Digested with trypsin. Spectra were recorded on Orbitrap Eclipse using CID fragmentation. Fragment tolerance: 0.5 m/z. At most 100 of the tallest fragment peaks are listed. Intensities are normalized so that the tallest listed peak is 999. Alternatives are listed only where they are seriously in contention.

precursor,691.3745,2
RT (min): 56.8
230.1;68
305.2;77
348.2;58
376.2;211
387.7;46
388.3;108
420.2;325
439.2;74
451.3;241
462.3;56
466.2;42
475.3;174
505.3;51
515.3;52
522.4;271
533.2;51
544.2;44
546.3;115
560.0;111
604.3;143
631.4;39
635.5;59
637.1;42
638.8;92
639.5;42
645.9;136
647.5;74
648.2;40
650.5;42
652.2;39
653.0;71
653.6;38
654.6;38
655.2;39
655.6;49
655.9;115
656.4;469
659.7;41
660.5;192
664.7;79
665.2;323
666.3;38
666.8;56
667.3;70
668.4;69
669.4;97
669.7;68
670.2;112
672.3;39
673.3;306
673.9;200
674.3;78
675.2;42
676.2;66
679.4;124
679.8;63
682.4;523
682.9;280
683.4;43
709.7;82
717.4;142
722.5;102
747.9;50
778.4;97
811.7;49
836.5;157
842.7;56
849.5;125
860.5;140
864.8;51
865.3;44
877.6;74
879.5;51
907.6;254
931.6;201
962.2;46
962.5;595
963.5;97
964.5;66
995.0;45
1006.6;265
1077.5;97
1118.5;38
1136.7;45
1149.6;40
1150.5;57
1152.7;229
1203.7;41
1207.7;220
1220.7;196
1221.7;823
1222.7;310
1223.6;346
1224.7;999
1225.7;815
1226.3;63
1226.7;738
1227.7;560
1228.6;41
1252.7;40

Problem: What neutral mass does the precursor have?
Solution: That works out to 1380.734 Da: (m/z − 1.00728) × 2.

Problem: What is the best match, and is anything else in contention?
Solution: [+304.2071]-DLALC[+57.0215]STAAR
Probability correct: 0.99

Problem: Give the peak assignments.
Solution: b1 420.2 | b2-H2O 515.3 | b2 533.2 | b3 604.3 | y6-NH3 648.2 | y6 665.2 | y6 M+1 666.3 | prec-H2O^2+ 682.4 | b4 717.4 | y7 778.4 | y8 849.5 | b5 877.6 | y9 962.5 | y9 M+1 963.5 | b8-H2O 1118.5 | b8 1136.7 | b9 1207.7

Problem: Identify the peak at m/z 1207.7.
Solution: The signal at m/z 1207.7 is annotated b9: the first 9 residues (DLALCSTAA), charge 1+.

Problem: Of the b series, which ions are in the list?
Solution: b1, b2, b3, b4, b5, b8 and b9.